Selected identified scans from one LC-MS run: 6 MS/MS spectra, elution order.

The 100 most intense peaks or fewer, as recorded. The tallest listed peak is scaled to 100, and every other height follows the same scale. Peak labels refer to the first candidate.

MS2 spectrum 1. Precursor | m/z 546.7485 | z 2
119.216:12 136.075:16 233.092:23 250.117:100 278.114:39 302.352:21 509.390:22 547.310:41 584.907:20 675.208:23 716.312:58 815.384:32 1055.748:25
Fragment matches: 716.312 (y6), 815.384 (y7 +V), 278.114 (b2 +NY), 250.117 (a2), 136.075 (imm. Y)
Proposed sequence: NYVNGHC[+57.0215]TK
How sure: highly likely, 90%
Cleavages seen: 2 of 8
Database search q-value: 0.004

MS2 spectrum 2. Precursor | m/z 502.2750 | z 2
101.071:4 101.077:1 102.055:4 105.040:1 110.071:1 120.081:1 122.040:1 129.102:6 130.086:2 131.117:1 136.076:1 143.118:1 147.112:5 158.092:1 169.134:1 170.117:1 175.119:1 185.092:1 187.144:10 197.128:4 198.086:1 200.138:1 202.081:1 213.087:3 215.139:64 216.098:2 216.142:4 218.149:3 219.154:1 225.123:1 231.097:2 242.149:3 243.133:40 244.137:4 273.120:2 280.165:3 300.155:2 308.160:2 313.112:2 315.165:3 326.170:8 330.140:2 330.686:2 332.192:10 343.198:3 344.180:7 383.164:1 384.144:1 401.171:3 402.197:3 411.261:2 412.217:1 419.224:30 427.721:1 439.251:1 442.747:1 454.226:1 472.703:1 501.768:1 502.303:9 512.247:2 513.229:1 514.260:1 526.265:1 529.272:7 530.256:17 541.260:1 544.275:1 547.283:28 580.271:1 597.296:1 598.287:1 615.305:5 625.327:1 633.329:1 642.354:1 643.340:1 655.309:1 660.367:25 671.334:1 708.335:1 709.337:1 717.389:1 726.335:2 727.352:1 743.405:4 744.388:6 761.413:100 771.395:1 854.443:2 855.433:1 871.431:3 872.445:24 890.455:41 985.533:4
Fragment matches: 147.112 (y1 +K), 218.149 (y2 +A), 332.192 (y3 +N), 419.224 (y4 +S), 547.283 (y5 +Q), 660.367 (y6 +L), 330.686 (y6++), 761.413 (y7 +T), 890.455 (y8 +E), 243.133 (b2 +IE), 344.180 (b3 +T), 129.102 (y1-H2O), 130.086 (y1-NH3), 200.138 (y2-H2O), 315.165 (y3-NH3), 402.197 (y4-NH3), 529.272 (y5-H2O), 530.256 (y5-NH3), 642.354 (y6-H2O), 643.340 (y6-NH3), 743.405 (y7-H2O), 744.388 (y7-NH3), 872.445 (y8-H2O), 225.123 (b2-H2O), 326.170 (b3-H2O), 439.251 (b4-H2O), 215.139 (a2), 198.086 (int(QS-H2O)), 202.081 (int(SN)), 213.087 (int(ET-H2O)), 216.098 (int(QS)), 231.097 (int(ET)), 242.149 (int(LQ)), 273.120 (int(SNA)), 330.140 (int(QSN)), 343.198 (int(TLQ)), 101.071 (imm. Q), 102.055 (imm. E), 216.142 (a2 M+1), 219.154 (y2 M+1), 244.137 (b2 M+1)
Proposed sequence: IETLQSNAK
How sure: almost certain, 99%
Cleavages seen: 8 of 8
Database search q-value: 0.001

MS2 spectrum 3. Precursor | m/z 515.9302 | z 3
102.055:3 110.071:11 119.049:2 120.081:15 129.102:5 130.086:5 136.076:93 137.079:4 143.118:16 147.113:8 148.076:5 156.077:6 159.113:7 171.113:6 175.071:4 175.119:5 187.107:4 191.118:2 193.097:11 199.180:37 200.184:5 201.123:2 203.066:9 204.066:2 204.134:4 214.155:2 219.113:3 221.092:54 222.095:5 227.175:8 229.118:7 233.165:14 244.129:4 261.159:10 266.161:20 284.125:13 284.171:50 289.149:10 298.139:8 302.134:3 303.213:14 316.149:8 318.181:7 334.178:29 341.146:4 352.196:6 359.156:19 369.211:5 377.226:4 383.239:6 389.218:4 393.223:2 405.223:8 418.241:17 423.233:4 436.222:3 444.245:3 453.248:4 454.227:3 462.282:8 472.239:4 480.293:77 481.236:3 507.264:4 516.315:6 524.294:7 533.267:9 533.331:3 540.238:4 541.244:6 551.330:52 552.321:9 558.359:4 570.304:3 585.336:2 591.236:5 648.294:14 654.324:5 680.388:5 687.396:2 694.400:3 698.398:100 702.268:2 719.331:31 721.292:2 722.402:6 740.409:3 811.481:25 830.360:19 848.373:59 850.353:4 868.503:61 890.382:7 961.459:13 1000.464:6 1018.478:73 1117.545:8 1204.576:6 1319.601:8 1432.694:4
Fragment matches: 175.119 (y1 +R), 719.331 (y6), 848.373 (y7 +E), 961.459 (y8 +I), 481.236 (y8++), 472.239 (b5), 830.360 (y7-H2O), 454.227 (b5-H2O), 444.245 (a5), 102.055 (imm. E)
Proposed sequence: AALESLIEEETGQR
How sure: highly likely, 90%
Cleavages seen: 5 of 13
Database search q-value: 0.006

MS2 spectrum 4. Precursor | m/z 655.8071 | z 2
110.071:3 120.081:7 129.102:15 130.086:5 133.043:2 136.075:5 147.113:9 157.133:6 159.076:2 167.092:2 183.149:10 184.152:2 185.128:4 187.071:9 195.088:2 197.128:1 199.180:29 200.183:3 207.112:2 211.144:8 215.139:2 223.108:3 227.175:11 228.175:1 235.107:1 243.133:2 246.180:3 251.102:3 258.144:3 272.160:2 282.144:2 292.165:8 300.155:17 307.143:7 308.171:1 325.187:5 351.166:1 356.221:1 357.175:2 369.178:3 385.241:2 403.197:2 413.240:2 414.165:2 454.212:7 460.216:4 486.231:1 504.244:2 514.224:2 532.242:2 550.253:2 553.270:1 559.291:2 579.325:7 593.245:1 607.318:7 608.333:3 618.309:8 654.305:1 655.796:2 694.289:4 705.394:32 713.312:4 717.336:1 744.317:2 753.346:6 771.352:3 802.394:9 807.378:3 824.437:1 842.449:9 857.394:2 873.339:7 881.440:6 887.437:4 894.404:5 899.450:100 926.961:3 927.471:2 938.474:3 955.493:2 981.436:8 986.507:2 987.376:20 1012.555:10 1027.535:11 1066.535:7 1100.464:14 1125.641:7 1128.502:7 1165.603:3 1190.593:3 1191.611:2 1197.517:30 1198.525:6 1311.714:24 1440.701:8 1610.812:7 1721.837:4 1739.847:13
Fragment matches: 147.113 (y1 +K), 307.143 (y2 +C[+57.0215]), 454.212 (y3 +F), 713.312 (y5 +C[+57.0215]V), 873.339 (y6 +C[+57.0215]), 987.376 (y7 +N), 1100.464 (y8 +L), 1197.517 (y9 +P), 211.144 (b2 +LP), 857.394 (b7), 129.102 (y1-H2O), 130.086 (y1-NH3), 183.149 (a2), 325.187 (int(PLN)), 744.317 (int(PLNC[+57.0215]C[+57.0215]V)), 120.081 (imm. F), 133.043 (imm. C(cam)), 184.152 (a2 M+1), 1198.525 (y9 M+1)
Proposed sequence: LPLNC[+57.0215]C[+57.0215]VFC[+57.0215]K
How sure: almost certain, 99%
Cleavages seen: 8 of 9
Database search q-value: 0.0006

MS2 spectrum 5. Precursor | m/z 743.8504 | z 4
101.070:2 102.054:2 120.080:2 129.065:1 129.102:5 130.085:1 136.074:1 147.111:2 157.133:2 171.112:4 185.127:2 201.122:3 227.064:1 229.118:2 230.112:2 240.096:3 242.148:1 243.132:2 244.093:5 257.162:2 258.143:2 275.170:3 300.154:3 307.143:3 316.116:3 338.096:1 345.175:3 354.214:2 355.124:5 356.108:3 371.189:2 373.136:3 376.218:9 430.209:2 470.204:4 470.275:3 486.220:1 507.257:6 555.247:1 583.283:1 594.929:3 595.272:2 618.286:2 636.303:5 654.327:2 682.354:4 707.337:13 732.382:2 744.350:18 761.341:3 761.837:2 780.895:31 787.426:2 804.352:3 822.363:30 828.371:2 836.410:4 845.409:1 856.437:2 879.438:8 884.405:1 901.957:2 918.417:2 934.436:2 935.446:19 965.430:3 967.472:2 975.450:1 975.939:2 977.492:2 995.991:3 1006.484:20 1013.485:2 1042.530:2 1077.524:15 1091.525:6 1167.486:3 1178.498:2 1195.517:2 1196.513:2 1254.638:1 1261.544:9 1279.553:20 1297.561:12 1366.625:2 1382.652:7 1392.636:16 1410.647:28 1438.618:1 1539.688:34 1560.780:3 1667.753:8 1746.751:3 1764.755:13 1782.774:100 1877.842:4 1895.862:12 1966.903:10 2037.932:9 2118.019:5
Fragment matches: 147.111 (y1 +K), 275.170 (y2 +Q), 376.218 (y3 +T), 507.257 (y4 +M), 636.303 (y5 +E), 707.337 (y6 +A), 822.363 (y7 +D), 935.446 (y8 +L), 1006.484 (y9 +A), 1077.524 (y10 +A), 345.175 (b3 +KSE), 828.371 (b8), 965.430 (b9 +H), 555.247 (b11++ +GS), 1297.561 (b13 +ST), 1410.647 (b14 +I), 1539.688 (b15 +E), 1667.753 (b16 +Q), 1782.774 (b17 +D), 594.929 (b17+++), 1895.862 (b18 +L), 1966.903 (b19 +A), 2037.932 (b20 +A), 129.102 (y1-H2O), 130.085 (y1-NH3), 257.162 (y2-H2O), 258.143 (y2-NH3), 618.286 (y5-H2O), 804.352 (y7-H2O), 918.417 (y8-NH3), 1178.498 (b12-H2O), 1279.553 (b13-H2O), 1392.636 (b14-H2O), 761.341 (b15-H2O++), 1764.755 (b17-H2O), 1877.842 (b18-H2O), 1382.652 (a14), 157.133 (int(LA-CO)), 185.127 (int(LA)), 201.122 (int(DL-CO)), 229.118 (int(DL)), 230.112 (int(TQ)), 243.132 (int(IE)), 244.093 (int(QD)), 300.154 (int(DLA)), 355.124 (int(EQD-H2O)), 371.189 (int(IEQ)), 373.136 (int(EQD)), 486.220 (int(IEQD)), 101.070 (imm. Q), 102.054 (imm. E), 761.837 (b15-H2O++ M+1)
Proposed sequence: KSEPSSPDHGSSTIEQDLAALDAEMTQK
How sure: almost certain, 99%
Cleavages seen: 19 of 27
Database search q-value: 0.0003

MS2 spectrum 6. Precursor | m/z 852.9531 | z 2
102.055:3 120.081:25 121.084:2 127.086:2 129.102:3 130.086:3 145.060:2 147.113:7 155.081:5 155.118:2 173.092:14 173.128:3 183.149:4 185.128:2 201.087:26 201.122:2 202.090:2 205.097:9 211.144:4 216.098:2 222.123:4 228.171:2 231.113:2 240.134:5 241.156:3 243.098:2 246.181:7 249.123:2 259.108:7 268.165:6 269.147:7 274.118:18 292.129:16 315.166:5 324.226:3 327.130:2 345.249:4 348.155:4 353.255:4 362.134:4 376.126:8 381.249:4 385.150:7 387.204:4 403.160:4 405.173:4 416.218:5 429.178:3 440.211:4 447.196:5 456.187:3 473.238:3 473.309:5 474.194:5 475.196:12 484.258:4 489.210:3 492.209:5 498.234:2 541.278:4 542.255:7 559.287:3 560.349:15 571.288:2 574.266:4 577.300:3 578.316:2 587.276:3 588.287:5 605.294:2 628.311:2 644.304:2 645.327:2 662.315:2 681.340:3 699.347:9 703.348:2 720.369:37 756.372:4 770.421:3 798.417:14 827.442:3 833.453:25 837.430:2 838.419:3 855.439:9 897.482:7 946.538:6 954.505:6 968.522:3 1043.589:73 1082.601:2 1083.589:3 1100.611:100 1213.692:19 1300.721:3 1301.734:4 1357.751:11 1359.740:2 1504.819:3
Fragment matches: 147.113 (y1 +K), 246.181 (y2 +V), 345.249 (y3 +V), 473.309 (y4 +Q), 720.369 (y6 +C[+57.0215]S), 833.453 (y7 +L), 946.538 (y8 +L), 1043.589 (y9 +P), 1100.611 (y10 +G), 1213.692 (y11 +L), 1300.721 (y12 +S), 1357.751 (y13 +G), 1504.819 (y14 +F), 201.087 (b2 +AE), 348.155 (b3 +F), 405.173 (b4 +G), 492.209 (b5 +S), 605.294 (b6 +L), 662.315 (b7 +G), 129.102 (y1-H2O), 130.086 (y1-NH3), 228.171 (y2-H2O), 703.348 (y6-NH3), 1082.601 (y10-H2O), 1083.589 (y10-NH3), 474.194 (b5-H2O), 587.276 (b6-H2O), 644.304 (b7-H2O), 173.092 (a2), 577.300 (a6), 127.086 (int(GP-CO)), 145.060 (int(GS)), 155.081 (int(GP)), 173.128 (int(SL-CO)), 183.149 (int(PL-CO)), 201.122 (int(SL)), 205.097 (int(FG)), 211.144 (int(PL)), 216.098 (int(SQ)), 268.165 (int(LGP)), 274.118 (int(FGS-H2O)), 292.129 (int(FGS)), 315.166 (int(SQV)), 324.226 (int(PLL)), 376.126 (int(C[+57.0215]SQ)), 381.249 (int(LGPL)), 387.204 (int(LLC[+57.0215])), 475.196 (int(C[+57.0215]SQV)), 484.258 (int(PLLC[+57.0215])), 489.210 (int(LC[+57.0215]SQ)), 571.288 (int(PLLC[+57.0215]S)), 699.347 (int(PLLC[+57.0215]SQ)), 102.055 (imm. E), 120.081 (imm. F), 121.084 (imm. F M+1), 202.090 (b2 M+1), 1301.734 (y12 M+1)
Proposed sequence: AEFGSLGPLLC[+57.0215]SQVVK
How sure: almost certain, 99%
Cleavages seen: 13 of 15
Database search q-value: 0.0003

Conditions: The proteins were cleaved with trypsin. Tandem mass spectra were obtained on Orbitrap Fusion Lumos.